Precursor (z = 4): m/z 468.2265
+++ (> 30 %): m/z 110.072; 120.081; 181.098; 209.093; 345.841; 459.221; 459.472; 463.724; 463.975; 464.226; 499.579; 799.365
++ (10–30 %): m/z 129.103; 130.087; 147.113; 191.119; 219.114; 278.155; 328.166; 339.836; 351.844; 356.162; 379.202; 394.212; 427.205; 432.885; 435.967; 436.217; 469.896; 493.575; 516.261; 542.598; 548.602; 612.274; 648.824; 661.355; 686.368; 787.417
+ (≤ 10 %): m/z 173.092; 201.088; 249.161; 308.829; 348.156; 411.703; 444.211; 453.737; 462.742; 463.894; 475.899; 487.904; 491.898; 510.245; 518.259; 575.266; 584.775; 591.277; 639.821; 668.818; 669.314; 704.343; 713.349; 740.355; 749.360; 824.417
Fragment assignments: 147.113 = y1, 278.155 = y2, 379.202 = y3, 516.261 = y4, 686.368 = y6, 787.417 = y7, 394.212 = y7^2+, 462.742 = y8^2+, 308.829 = y8^3+, 351.844 = y9^3+, 584.775 = y10^2+, 648.824 = y11^2+, 432.885 = y11^3+, 713.349 = y12^2+, 475.899 = y12^3+, 499.579 = y13^3+, 548.602 = y14^3+, 411.703 = y14^4+, 435.967 = y15^4+, 575.266 = b15^3+, 129.103 = y1-H2O, 130.087 = y1-NH3, 181.098 = y3-H2O^2+, 453.737 = y8-H2O^2+, 518.259 = y9-H2O^2+, 639.821 = y11-H2O^2+, 704.343 = y12-H2O^2+, 740.355 = y13-NH3^2+, 209.093 = b2-H2O, 356.162 = b3-H2O, 799.365 = b7-H2O, 612.274 = b11-H2O^2+, 668.818 = b12-H2O^2+, 463.724 = precursor-H2O^4+, 463.975 = precursor-NH3^4+, 173.092 = int AE-CO, 191.119 = int FA-CO, 201.088 = int AE, 219.114 = int FA, 348.156 = int FAE, 444.211 = int AEKD, 110.072 = Imm-H, 120.081 = Imm-F, 436.217 = y15^4+ isotope, 464.226 = precursor-NH3^4+ isotope, 669.314 = b12-H2O^2+ isotope
Sequence: EPFAEKDEHTGIHTMK
Reliability: 0.99
Modified residues: none | Mass error: +2.2 ppm | Cleavages seen: 14 of 15 | Source protein: Protein FAM9A (FAM9A, Q8IZU1) | Residues: 104-119 | Protein's organism: Homo sapiens | Observed mass: 1868.877 Da

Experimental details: Source species: Homo sapiens. Cleaved with trypsin. Fragmentation: HCD.